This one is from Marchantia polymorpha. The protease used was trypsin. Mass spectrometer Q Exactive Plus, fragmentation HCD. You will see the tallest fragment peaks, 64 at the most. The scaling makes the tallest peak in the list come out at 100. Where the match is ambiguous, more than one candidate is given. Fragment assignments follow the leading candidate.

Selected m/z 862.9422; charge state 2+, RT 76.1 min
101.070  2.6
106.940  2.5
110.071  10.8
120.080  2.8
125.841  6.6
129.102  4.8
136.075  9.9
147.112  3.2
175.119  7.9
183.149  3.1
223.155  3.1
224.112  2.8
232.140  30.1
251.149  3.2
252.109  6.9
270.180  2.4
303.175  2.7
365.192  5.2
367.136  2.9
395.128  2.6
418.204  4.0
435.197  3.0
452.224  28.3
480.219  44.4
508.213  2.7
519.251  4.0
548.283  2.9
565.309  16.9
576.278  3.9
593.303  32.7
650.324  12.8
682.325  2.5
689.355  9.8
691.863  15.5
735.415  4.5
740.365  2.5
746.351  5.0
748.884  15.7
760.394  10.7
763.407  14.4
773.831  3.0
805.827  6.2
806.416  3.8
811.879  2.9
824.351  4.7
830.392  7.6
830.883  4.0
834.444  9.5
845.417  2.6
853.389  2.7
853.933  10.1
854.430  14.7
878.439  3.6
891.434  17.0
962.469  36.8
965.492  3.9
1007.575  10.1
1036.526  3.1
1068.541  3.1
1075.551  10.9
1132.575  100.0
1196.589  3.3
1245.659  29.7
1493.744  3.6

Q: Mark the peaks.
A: 110.07: Imm-H; 175.12: y1; 223.16: internal HI-CO; 224.11: internal NH-CO; 232.14: y2; 251.15: internal HI; 252.11: internal NH; 365.19: internal NHI; 367.14: internal DNH; 418.20: y4; 452.22: a4; 480.22: b4; 519.25: y5; 565.31: a5; 576.28: b5-NH3; 593.30: b5; 650.32: b6; 689.36: y7; 691.86: y14 2+; 735.42: a7; 740.37: y15-NH3 2+; 748.88: y15 2+; 760.39: y8; 763.41: b7; 834.44: b8; 853.93: parent-H2O 2+; 854.43: parent-NH3 2+; 891.43: y9; 962.47: y10; 965.49: b9; 1036.53: b10; 1075.55: y11; 1132.58: y12; 1245.66: y13; 1493.74: b15

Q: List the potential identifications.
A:
  IDNHIGIAMAGLTADGR: 99%